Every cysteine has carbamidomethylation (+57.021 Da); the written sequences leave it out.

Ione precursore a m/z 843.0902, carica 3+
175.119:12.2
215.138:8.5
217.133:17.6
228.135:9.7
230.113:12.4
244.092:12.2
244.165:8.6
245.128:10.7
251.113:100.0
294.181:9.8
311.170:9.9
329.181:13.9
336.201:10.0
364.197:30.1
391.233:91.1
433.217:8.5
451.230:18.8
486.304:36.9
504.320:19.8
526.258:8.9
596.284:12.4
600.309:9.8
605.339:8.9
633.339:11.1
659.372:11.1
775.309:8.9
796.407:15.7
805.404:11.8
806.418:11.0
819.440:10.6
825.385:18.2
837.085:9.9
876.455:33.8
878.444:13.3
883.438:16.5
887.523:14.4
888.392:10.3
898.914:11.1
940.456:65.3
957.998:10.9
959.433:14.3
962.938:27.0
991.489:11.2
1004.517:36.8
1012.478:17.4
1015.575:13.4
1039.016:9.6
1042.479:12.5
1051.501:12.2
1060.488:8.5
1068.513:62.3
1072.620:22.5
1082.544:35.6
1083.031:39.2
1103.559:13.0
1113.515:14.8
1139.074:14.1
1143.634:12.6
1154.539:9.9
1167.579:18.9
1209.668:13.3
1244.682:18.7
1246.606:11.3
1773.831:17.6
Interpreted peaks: 294.181 = y2 | 391.233 = y3 | 504.320 = y4 | 887.523 = y8 | 1015.575 = y9 | 1072.620 = y10 | 1209.668 = y11 | 605.339 = y11(2+) | 1039.016 = y19(2+) | 1082.544 = y20(2+) | 1139.074 = y21(2+) | 805.404 = y22(3+) | 251.113 = b2 | 364.197 = b3 | 451.230 = b4 | 898.914 = b17(2+) | 962.938 = b18(2+) | 1012.478 = b19(2+) | 486.304 = y4-H2O | 433.217 = b4-H2O | 596.284 = b5-H2O | 1060.488 = b20-NH3(2+) | 336.201 = a3 | 837.085 = precursor-H2O(3+) | 217.133 = int. PF-CO | 228.135 = int. VQ | 245.128 = int. PF
Putative peptide: [Acetyl]-AHLSYSDSISSQHGQGVQVLPFK
Confidence: 0.50
Close rivals: [Acetyl]-AHLSYSDSLSSQHGQGVQVLPFK 0.50
Leucine and isoleucine cannot be told apart here.
Measured neutral mass: 2526.249 Da

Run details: Organism: Nicotiana benthamiana. The sample: material: leaf; treatment: biotin labelling; extract: streptavidin enrichment of biotinylated proteins. Digestion protease: trypsin. How were the spectra acquired? On Q Exactive, using HCD.